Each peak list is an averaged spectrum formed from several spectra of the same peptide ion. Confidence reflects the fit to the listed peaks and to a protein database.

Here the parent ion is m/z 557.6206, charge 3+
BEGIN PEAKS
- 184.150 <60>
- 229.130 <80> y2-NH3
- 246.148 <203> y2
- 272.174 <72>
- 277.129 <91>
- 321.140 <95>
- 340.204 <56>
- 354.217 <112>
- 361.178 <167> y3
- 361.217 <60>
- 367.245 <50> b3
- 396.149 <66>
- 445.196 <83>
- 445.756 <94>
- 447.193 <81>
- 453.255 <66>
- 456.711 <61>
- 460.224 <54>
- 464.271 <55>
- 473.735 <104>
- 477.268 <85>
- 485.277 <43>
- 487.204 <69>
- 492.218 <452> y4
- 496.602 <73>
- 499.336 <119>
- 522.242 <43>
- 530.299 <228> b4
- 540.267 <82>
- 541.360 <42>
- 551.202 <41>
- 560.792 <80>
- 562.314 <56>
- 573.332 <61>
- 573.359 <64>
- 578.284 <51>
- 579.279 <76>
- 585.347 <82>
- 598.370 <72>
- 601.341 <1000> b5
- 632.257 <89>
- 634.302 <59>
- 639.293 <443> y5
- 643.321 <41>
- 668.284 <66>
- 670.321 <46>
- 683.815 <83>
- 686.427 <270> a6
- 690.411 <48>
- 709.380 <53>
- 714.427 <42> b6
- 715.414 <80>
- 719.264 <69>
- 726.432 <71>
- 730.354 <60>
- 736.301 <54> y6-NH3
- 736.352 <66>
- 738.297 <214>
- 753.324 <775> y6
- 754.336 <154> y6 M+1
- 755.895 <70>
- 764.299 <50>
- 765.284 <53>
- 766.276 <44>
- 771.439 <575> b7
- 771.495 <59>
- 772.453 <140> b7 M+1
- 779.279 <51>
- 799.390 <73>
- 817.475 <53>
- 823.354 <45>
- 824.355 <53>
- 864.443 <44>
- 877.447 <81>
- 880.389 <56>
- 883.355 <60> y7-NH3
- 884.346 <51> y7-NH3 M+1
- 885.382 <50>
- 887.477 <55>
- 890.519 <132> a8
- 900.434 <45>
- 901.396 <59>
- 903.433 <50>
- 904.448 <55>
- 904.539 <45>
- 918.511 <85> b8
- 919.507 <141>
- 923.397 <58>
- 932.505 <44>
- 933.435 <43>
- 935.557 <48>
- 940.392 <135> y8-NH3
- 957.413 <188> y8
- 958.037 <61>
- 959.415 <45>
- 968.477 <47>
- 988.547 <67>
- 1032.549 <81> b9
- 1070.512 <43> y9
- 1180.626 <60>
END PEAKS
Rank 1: RPLYAIGFNFMDAR
Estimated probability: 99%
PTMs: none
Molecular formula: C77H115N21O19S
Theoretical neutral mass: 1669.8399 Da
Explained intensity: 51%
Organism: Zea mays

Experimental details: Sample from Zea mays. Fragmentation mode: CID.